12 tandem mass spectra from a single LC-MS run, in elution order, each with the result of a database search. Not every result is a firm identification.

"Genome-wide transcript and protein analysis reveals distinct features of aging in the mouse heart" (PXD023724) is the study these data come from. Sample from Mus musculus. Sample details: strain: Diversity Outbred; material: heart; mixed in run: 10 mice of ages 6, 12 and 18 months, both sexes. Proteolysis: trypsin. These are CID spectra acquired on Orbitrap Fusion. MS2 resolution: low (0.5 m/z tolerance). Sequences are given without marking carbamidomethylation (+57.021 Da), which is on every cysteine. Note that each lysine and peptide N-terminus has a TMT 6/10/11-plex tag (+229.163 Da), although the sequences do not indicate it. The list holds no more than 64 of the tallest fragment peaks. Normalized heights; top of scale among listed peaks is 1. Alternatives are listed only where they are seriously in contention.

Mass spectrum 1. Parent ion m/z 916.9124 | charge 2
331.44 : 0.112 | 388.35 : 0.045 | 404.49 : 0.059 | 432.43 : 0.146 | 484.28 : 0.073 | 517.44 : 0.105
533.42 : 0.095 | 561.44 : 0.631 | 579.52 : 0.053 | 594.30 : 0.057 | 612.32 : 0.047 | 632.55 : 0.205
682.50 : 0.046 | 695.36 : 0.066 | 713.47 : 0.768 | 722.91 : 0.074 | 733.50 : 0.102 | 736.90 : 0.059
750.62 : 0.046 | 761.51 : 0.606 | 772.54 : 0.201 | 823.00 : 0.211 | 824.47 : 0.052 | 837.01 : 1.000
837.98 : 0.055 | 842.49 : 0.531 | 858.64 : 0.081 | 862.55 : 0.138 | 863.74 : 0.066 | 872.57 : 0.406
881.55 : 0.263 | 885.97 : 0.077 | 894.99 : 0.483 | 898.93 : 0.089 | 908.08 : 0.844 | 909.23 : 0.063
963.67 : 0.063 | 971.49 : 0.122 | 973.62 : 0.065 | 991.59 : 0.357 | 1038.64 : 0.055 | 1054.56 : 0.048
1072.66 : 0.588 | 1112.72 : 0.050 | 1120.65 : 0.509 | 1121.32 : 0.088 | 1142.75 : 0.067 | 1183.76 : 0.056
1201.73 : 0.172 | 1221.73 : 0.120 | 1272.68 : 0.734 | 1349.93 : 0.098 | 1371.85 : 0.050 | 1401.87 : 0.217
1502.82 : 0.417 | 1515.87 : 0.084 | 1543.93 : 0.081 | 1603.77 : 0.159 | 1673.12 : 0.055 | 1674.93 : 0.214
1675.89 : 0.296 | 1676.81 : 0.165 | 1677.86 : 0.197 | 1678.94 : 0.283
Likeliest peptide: TTEAETEETQTAEAA and a sodium ion in place of a proton (+21.982 Da), position not fixed by the fragments
Certainty: probable, 90%
Taxon: Mus musculus; Measured neutral mass: 1831.810 Da
Peak identities: b1 331.44, a2 404.49, b2 432.43, y5 484.28, a3 533.42, b3 561.44, y6 612.32, b4 632.55, y7-18 695.36, y7 713.47, a5 733.50, b5 761.51, y8-18 824.47, y8 842.49, b6 862.55, b6 isotope 863.74, parent-18^2 908.08, a7 963.67, y9 971.49, b7-18 973.62, b7 991.59, y10-18 1054.56, y10 1072.66, b8 1120.65, y11-18 1183.76, y11 1201.73, b9 1221.73, y12 1272.68, b10 1349.93, y13 1401.87, y14 1502.82

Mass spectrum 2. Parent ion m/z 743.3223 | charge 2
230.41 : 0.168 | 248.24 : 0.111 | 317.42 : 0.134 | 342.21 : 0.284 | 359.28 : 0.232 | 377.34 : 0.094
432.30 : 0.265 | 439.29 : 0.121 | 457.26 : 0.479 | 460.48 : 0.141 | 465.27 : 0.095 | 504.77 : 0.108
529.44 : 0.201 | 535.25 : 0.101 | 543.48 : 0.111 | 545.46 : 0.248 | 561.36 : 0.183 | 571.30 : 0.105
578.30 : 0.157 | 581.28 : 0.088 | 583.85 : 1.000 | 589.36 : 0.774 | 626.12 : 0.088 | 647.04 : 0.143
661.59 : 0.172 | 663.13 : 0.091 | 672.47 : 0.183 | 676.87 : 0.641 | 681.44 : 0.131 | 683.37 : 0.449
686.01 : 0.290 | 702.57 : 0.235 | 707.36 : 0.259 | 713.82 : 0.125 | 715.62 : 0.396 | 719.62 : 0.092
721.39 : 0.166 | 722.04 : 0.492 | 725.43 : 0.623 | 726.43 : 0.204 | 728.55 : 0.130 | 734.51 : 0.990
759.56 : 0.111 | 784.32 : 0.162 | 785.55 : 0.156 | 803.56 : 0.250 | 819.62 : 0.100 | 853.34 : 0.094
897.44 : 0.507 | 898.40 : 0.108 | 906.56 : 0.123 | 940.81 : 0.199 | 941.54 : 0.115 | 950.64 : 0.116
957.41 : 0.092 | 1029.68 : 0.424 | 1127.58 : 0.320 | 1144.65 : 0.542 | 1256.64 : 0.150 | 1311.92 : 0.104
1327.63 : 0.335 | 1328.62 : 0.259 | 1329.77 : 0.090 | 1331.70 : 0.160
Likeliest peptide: ETEITPEDGED, carrying a sodium ion in place of a proton (+21.982 Da) at an undetermined site
Certainty: probable, 90%
Taxon: Mus musculus; Measured neutral mass: 1484.630 Da
Peak identities: y3 342.21, b1 359.28, a2 432.30, y4 457.26, b2 460.48, a3 561.36, b3 589.36, y6 683.37, b4 702.57, parent-18^2 734.51, y7 784.32, b5 803.56, y8 897.44, y8 isotope 898.40, b7 1029.68, y10 1127.58, b8 1144.65

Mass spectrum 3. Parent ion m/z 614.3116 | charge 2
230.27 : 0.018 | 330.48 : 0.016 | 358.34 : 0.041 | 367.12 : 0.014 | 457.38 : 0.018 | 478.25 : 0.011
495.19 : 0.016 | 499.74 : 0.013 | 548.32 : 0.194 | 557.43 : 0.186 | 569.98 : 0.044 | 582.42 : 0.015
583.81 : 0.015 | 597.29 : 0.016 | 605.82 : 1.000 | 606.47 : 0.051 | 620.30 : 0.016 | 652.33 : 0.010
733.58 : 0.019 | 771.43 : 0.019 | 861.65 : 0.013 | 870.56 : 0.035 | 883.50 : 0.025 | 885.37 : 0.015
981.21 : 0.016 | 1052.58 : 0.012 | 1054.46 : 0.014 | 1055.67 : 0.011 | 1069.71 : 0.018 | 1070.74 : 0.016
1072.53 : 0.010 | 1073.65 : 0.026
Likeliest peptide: QVYIQPDN with a sodium ion in place of a proton (+21.982 Da) (unlocalised)
Certainty: favoured, 75%
Measured neutral mass: 1226.609 Da
Peak identities: b1 358.34, y7 870.56

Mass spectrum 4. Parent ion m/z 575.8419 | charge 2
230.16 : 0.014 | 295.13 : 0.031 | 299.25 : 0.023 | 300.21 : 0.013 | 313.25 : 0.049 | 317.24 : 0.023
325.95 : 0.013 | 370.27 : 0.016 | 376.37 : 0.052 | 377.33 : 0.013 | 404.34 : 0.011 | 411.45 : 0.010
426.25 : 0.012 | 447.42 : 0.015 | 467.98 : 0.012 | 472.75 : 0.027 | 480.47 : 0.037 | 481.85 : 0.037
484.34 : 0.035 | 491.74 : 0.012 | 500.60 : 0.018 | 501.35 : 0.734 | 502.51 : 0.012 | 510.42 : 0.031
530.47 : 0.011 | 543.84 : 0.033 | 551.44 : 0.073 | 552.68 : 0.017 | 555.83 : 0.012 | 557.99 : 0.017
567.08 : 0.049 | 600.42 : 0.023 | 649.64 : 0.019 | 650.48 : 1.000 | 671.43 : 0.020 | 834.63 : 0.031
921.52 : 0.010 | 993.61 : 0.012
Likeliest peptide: LHAVPSQGL
Certainty: secure, 99%
PTMs: only the fixed ones; Share of listed intensity explained: 83%; Taxon: Mus musculus; Measured neutral mass: 1149.669 Da; Order not fixed by the main ion series: L1-H2, P5-S6
Peak identities: y3-18 299.25, y3 317.24, b2 480.47, b7^2 481.85, y5-17 484.34, y5 501.35, y5 isotope 502.51, b8^2 510.42, b3 551.44, parent-18^2 567.08, y6 600.42, b4 650.48, y7 671.43, b6 834.63

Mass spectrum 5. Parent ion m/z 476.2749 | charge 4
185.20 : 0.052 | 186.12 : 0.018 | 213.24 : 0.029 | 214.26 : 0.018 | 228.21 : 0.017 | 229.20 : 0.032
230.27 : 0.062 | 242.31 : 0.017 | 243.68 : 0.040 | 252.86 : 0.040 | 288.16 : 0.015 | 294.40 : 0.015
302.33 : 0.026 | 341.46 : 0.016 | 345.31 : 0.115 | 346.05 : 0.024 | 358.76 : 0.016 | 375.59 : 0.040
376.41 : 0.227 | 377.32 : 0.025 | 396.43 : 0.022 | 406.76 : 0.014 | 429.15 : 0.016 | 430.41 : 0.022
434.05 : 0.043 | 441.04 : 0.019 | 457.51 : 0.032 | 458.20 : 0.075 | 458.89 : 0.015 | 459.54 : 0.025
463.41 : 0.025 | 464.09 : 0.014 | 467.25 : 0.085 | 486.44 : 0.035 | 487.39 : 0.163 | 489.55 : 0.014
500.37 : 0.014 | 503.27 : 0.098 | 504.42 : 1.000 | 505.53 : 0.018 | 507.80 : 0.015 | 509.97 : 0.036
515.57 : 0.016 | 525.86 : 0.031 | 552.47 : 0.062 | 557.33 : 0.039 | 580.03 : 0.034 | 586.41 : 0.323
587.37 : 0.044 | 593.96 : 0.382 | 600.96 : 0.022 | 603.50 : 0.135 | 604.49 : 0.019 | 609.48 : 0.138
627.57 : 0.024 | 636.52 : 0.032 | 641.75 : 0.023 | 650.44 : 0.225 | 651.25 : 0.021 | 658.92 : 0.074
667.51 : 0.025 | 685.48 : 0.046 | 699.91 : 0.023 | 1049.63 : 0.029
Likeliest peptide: DLQVNVEHLVQK, carrying a sodium ion in place of a proton (+21.982 Da) at an undetermined site
Certainty: probable, 90%
Taxon: Mus musculus; Measured neutral mass: 1901.070 Da
Peak identities: y2^2 252.86, y3^2 302.33, b1 345.31, y1 376.41, y1 isotope 377.32, a2 430.41, y2-18 486.44, y2-17 487.39, y6^2 503.27, y2 504.42, y2 isotope 505.53, y7^2 552.47, b3 586.41, b3 isotope 587.37, b8^2 593.96, y3 603.50, y3 isotope 604.49, y8^2 609.48, y9^2 658.92, b4-18 667.51, b4 685.48, b10^2 699.91, b7 1049.63

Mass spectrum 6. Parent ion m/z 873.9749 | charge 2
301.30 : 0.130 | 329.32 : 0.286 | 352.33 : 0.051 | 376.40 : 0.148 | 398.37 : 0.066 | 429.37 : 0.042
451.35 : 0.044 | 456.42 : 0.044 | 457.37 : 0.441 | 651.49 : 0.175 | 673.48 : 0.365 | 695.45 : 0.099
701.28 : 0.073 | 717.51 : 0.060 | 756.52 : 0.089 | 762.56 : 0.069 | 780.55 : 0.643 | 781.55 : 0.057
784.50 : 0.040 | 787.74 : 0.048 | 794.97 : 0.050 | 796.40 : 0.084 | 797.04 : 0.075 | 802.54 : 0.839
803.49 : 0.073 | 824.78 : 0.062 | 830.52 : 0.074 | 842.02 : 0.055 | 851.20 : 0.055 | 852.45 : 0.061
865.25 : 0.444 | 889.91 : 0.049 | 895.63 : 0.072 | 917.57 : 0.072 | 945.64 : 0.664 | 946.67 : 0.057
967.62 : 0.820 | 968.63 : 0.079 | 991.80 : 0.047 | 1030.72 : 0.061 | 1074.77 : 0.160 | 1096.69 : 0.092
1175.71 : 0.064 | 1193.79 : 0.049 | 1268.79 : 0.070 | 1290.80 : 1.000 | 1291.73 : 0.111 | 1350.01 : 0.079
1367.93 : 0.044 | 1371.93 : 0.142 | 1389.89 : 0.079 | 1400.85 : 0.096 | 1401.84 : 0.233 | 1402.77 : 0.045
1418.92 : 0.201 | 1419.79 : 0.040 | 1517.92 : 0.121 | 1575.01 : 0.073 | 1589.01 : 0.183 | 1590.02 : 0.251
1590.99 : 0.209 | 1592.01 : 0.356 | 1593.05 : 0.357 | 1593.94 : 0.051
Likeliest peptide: VQPYLDEFQK with a sodium ion in place of a proton (+21.982 Da); the site is not settled
Certainty: probable, 90%
Measured neutral mass: 1745.935 Da
Peak identities: a1 301.30, b1 329.32, y1 376.40, a2 429.37, b2 457.37, y3 651.49, b4 717.51, y4-18 762.56, y4 780.55, y4 isotope 781.55, b5 830.52, parent-18^2 865.25, y5 917.57, b6 967.62, b6 isotope 968.63, y6 1030.72, b7 1096.69, y7-18 1175.71, y7 1193.79, y8 1290.80, y8 isotope 1291.73, b9 1371.93, y9-18 1400.85, y9-17 1401.84, y9-17 isotope 1402.77, y9 1418.92, y9 isotope 1419.79

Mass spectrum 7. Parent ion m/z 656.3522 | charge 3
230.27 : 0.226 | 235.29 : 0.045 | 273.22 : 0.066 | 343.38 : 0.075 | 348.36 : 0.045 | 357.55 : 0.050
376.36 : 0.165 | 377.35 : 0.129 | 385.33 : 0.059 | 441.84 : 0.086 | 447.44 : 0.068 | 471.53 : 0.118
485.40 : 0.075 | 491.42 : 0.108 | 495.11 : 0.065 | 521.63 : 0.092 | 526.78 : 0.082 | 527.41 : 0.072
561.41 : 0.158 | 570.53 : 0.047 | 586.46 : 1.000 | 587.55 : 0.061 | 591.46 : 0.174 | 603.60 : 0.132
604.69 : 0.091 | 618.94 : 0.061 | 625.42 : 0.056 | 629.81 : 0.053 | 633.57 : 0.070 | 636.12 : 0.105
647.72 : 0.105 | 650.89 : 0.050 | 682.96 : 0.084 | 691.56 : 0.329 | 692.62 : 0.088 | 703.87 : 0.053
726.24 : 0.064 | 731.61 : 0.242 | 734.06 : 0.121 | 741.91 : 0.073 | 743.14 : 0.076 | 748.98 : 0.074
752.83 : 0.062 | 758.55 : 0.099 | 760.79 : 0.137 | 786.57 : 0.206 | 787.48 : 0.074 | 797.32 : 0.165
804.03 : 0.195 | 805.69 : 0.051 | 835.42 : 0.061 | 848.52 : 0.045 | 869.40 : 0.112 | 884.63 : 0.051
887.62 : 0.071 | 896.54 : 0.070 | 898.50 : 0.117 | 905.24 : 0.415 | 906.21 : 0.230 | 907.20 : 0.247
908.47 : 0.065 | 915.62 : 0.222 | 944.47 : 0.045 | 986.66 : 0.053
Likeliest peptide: LQDAEEAVEAVNAK + a sodium ion in place of a proton (+21.982 Da) (site open)
Certainty: probable, 90%
Measured neutral mass: 1966.035 Da
Peak identities: b1 343.38, y1 376.36, y6^2 441.84, y2 447.44, b2 471.53, y7^2 491.42, y8^2 526.78, y3 561.41, b3 586.46, b3 isotope 587.55, y9^2 591.46, b9^2 618.94, y11^2 691.56, y5 731.61, y12^2 748.98, a5 758.55, b5 786.57, y13-18^2 804.03, a6 887.62, b6-17 898.50, b6 915.62, b7 986.66

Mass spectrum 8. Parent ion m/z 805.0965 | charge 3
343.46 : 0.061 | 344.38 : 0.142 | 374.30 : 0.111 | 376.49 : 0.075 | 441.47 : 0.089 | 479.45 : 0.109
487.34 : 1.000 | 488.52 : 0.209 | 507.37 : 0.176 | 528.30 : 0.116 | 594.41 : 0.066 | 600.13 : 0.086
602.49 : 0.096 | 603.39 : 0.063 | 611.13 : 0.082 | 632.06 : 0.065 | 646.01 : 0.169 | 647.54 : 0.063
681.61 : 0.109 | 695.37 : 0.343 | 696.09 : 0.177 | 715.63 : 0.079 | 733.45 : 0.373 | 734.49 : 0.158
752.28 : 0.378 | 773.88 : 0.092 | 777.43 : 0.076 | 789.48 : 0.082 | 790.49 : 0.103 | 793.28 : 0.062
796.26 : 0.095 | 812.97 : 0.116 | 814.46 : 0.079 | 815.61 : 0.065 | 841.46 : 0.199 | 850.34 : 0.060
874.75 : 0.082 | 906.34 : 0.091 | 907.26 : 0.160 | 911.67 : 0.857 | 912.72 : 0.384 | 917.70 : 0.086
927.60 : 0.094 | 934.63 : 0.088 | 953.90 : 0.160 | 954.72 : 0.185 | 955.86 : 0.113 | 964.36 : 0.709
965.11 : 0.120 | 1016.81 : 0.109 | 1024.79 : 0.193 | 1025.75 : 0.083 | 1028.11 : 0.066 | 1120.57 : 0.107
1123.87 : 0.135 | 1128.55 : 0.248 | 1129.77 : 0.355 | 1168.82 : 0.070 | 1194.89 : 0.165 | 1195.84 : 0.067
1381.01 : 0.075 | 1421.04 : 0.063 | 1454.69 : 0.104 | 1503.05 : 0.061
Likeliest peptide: unknown
Measured neutral mass: 2412.268 Da

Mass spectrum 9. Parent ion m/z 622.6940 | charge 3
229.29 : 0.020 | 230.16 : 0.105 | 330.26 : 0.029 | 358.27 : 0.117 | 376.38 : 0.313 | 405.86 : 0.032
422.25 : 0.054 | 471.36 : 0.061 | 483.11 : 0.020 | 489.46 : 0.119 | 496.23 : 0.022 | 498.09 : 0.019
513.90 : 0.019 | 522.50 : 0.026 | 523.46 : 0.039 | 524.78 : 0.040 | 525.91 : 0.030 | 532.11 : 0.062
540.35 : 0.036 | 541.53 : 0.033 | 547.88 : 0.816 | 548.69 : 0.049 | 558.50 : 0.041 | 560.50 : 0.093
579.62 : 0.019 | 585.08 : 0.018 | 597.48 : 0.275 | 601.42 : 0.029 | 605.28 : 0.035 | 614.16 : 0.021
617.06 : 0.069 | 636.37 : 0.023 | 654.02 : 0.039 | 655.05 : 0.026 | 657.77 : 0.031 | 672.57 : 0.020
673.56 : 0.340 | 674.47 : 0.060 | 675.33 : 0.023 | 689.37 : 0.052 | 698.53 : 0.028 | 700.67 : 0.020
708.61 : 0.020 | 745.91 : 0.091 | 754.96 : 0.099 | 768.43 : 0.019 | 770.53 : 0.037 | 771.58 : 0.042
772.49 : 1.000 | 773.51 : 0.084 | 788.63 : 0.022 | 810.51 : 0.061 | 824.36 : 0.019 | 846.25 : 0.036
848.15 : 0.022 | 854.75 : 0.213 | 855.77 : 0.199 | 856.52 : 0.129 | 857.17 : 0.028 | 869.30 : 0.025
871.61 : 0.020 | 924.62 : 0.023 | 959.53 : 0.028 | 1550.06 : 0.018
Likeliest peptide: QISVDVANDLALK with a sodium ion in place of a proton (+21.982 Da) (unlocalised)
Certainty: probable, 90%
Taxon: Mus musculus; Measured neutral mass: 1865.060 Da
Peak identities: a1 330.26, b1 358.27, y1 376.38, y5^2 405.86, b2 471.36, y2 489.46, b3-18 540.35, y8^2 547.88, b3 558.50, y3 560.50, b9^2 597.48, b10^2 654.02, y4 673.56, y4 isotope 674.47, y11^2 698.53, b12^2 or y12-18^2 745.91, y12^2 754.96, b5 772.49, b5 isotope 773.51, y5 810.51, b6 871.61

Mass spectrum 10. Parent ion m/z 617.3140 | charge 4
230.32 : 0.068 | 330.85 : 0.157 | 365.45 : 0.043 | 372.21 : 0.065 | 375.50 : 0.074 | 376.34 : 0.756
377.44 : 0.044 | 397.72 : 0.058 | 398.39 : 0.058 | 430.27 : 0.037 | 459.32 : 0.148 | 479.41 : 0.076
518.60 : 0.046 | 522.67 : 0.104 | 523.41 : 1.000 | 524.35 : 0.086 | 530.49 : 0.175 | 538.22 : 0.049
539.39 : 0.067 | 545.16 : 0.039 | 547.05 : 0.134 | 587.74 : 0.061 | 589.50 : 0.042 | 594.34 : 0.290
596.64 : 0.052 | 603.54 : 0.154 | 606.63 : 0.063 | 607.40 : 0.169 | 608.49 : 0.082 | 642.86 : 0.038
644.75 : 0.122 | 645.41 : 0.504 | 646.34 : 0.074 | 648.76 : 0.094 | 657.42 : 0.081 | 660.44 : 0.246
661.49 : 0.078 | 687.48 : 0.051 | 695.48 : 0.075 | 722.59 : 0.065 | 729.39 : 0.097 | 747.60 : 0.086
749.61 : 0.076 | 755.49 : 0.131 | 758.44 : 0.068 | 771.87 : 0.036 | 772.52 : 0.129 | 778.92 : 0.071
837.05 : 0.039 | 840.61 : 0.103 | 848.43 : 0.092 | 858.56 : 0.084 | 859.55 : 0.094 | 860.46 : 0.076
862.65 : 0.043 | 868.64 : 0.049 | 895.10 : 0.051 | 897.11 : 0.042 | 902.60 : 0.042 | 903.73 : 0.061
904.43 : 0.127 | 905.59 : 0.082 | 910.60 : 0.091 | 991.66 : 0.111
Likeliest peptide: no confident match
Measured neutral mass: 2465.227 Da

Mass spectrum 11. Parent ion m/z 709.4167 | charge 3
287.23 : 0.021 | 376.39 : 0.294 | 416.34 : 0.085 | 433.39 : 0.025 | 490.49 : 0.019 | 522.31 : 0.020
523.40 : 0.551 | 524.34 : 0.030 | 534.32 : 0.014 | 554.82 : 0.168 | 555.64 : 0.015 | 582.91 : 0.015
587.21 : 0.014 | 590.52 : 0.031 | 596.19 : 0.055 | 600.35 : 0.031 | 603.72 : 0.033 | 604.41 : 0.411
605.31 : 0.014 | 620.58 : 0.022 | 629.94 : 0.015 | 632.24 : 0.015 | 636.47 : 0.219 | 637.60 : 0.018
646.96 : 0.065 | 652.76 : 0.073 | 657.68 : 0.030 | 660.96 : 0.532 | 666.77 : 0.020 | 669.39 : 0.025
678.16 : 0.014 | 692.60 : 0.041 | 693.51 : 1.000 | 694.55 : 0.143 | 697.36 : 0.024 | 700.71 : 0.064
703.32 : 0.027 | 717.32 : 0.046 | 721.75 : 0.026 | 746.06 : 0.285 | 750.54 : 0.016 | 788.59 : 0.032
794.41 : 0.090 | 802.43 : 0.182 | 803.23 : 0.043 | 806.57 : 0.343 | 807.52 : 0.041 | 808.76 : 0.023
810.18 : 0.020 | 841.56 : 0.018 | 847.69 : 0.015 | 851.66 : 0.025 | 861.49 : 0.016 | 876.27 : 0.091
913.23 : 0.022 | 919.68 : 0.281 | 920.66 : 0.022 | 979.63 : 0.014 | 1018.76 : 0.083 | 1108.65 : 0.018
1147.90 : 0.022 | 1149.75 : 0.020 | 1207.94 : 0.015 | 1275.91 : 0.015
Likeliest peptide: ADLAGHGQEVLIGLFK
Certainty: secure, 99%
PTMs: only the fixed ones; Share of listed intensity explained: 83%; Taxon: Mus musculus; Measured neutral mass: 2125.228 Da; Order not fixed by the main ion series: A1-D2, L3-A4, G5-H6, G7-Q8
Peak identities: y1 376.39, b2 416.34, y2 523.40, y2 isotope 524.34, b9^2 554.82, b4 600.35, b10^2 604.41, y3 636.47, y3 isotope 637.60, b11^2 660.96, y4 693.51, y4 isotope 694.55, b13^2 746.06, y5-18 788.59, b6 794.41, b14^2 802.43, y5 806.57, y5 isotope 807.52, b15^2 876.27, y6 919.68, y6 isotope 920.66, y7 1018.76, b9 1108.65, y8 1147.90

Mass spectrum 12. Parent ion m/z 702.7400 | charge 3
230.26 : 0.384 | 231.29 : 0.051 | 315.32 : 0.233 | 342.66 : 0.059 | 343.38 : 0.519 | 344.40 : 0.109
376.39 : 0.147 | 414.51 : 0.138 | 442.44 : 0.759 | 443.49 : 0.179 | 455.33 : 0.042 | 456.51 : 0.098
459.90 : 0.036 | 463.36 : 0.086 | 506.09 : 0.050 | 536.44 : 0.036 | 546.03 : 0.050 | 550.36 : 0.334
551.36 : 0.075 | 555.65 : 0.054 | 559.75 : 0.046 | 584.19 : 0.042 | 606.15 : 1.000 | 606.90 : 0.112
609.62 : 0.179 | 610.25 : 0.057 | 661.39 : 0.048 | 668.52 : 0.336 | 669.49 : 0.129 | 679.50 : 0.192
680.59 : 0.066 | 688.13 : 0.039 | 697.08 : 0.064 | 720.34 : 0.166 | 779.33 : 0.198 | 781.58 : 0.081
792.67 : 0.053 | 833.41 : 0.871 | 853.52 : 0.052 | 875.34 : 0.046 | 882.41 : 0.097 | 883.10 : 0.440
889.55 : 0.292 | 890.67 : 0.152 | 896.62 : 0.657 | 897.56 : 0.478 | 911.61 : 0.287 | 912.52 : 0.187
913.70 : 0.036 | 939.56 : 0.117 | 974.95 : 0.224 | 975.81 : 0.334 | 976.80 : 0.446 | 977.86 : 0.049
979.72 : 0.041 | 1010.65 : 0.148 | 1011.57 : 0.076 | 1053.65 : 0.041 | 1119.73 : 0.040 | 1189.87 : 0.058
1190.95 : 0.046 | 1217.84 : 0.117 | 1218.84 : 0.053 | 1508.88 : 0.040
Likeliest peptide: no peptide assigned
Measured neutral mass: 2105.198 Da